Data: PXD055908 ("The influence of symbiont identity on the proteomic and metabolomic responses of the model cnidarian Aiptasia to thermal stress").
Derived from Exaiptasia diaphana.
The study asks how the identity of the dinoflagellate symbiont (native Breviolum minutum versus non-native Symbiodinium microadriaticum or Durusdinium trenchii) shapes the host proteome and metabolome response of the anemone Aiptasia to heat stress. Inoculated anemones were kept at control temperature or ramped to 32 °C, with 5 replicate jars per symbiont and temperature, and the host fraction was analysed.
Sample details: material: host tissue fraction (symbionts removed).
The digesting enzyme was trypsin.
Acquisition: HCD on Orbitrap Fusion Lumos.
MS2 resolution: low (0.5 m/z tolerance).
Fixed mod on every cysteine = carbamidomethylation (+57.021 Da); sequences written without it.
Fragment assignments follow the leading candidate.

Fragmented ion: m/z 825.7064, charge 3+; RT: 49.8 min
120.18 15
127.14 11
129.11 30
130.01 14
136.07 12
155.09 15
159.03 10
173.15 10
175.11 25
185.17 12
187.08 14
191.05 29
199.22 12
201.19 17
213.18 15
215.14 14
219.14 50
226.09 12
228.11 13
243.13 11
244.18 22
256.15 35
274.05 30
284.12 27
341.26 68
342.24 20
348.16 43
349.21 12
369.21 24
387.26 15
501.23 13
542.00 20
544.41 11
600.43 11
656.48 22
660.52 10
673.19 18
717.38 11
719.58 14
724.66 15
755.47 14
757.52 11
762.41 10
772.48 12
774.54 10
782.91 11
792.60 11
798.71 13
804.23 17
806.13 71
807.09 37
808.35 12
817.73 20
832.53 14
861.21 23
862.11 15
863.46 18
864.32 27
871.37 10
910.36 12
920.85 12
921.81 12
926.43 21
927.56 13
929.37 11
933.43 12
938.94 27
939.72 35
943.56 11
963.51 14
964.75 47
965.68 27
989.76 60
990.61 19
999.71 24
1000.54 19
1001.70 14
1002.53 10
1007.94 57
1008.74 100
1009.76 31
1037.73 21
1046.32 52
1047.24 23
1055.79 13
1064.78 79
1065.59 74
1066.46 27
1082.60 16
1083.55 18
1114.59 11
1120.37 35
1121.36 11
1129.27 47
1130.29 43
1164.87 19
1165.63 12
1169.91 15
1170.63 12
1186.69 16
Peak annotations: 136.07 -> imm. Y; 175.11 -> y1; 191.05 -> a2; 219.14 -> b2; 348.16 -> b3; 724.66 -> y11^2+; 806.13 -> y12^2+; 863.46 -> y13^2+; 920.85 -> y14^2+; 926.43 -> y7; 927.56 -> y7 iso1; 964.75 -> y15^2+; 1007.94 -> y16^2+; 1064.78 -> y17^2+; 1082.60 -> y8; 1129.27 -> y18^2+; 1164.87 -> y19^2+
Putative IDs:
1) M(+15.99)AELSSDDYHLDRPLFYACR | 99%
Mods: oxidation on M1; Formula: C107H159N29O35S2; Theoretical neutral mass: 2474.0995 Da; Precursor error: -0.9 ppm; Bond coverage: 12 of 19; Source protein: Golgi apparatus protein 1 (A0A913YS66); Taxon: Exaiptasia diaphana